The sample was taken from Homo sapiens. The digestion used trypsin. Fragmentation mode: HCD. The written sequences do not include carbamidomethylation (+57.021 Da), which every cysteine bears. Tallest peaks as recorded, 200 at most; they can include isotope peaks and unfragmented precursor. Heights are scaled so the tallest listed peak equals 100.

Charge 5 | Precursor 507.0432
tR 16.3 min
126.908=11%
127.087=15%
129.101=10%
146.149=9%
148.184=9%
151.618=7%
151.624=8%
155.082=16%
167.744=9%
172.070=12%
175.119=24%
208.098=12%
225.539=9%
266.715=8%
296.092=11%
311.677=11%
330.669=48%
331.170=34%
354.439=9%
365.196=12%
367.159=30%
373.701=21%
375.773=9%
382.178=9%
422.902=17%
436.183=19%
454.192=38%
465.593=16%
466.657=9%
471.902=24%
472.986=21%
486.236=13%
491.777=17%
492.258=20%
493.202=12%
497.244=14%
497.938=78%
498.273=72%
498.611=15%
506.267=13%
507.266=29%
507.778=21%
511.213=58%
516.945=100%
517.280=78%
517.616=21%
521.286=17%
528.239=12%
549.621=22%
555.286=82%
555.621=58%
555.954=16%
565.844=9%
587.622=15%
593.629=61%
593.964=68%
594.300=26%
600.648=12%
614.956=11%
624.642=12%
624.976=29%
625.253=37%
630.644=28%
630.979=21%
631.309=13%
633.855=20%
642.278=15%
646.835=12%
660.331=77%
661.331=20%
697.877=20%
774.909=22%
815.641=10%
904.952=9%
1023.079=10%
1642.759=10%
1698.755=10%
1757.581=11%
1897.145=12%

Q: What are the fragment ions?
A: 175.119 [y1]; 660.331 [y6]; 330.669 [y6 2+]; 633.855 [y11 2+]; 422.902 [y11 3+]; 697.877 [y12 2+]; 465.593 [y12 3+]; 497.938 [y13 3+]; 774.909 [y14 2+]; 516.945 [y14 3+]; 555.286 [y15 3+]; 593.629 [y16 3+]; 367.159 [b4]; 454.192 [b5]; 511.213 [b6]; 625.253 [b7]; 436.183 [b5-H2O]; 493.202 [b6-H2O]; 127.087 [int(PG-CO)]; 155.082 [int(PG)]; 172.070 [int(GN)]; 331.170 [y6 2+ M+1]; 498.273 [y13 3+ M+1]; 498.611 [y13 3+ M+2]; 517.280 [y14 3+ M+1]; 517.616 [y14 3+ M+2]; 555.621 [y15 3+ M+1]; 555.954 [y15 3+ M+2]; 593.964 [y16 3+ M+1]; 594.300 [y16 3+ M+2]; 661.331 [y6 M+1]

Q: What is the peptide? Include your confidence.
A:
1. PPGDSGNQDDGPQQRPPKPGGHHR, 0.99

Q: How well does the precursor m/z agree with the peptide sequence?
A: Against the calculated m/z of 507.0435, the error is -0.5 ppm.